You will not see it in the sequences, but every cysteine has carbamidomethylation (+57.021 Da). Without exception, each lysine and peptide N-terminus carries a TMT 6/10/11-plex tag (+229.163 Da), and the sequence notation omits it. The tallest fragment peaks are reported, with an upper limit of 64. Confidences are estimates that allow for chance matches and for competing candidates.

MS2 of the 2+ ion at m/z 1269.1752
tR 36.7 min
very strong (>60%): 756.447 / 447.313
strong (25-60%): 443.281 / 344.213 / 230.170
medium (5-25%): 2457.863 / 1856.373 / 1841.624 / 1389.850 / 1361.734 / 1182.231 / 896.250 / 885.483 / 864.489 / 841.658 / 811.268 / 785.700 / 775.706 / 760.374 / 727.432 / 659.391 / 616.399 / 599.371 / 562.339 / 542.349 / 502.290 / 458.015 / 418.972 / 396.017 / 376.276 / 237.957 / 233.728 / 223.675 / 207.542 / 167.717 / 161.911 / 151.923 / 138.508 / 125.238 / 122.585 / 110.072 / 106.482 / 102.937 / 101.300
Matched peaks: 110.072 = Imm-H; 230.170 = tag ion; 344.213 = b1+; 376.276 = y1+; 443.281 = b2+; 447.313 = y2+; 542.349 = b3+; 562.339 = y3+; 599.371 = b4+; 659.391 = y4+; 727.432 = b5+; 756.447 = y5+; 864.489 = b6+; 885.483 = y6+
Candidates: {"NVVGQHLQEM[Oxidation]GTIEPPDAK": "99%"}
Mods: oxidation on M10
Formula: C104[13C]8H183N27[15N]2O35S
Precursor error: -0.1 ppm
Matched intensity: 64%
Bond coverage: 12 of 18
Source protein: SUN domain-containing protein 1 (Sun1, Q9D666)
Protein positions: 538-556
Species: Mus musculus
Precursor neutral mass: 2536.336 Da
Order not fixed by the main ion series: L7-I13

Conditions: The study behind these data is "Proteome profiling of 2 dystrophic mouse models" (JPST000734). Species: Mus musculus. Sample conditions: strain: C57BL/6 background; material: tibialis anterior muscle; health: mixed: healthy and Duchenne muscular dystrophy models; time: 16 weeks of age; multiplexed genotypes: wild type, mdx, mdx52 (3 mice each); fraction: IEF fraction 66. Digestion was done with trypsin. Instrument used: Q Exactive. Fragmentation used: HCD.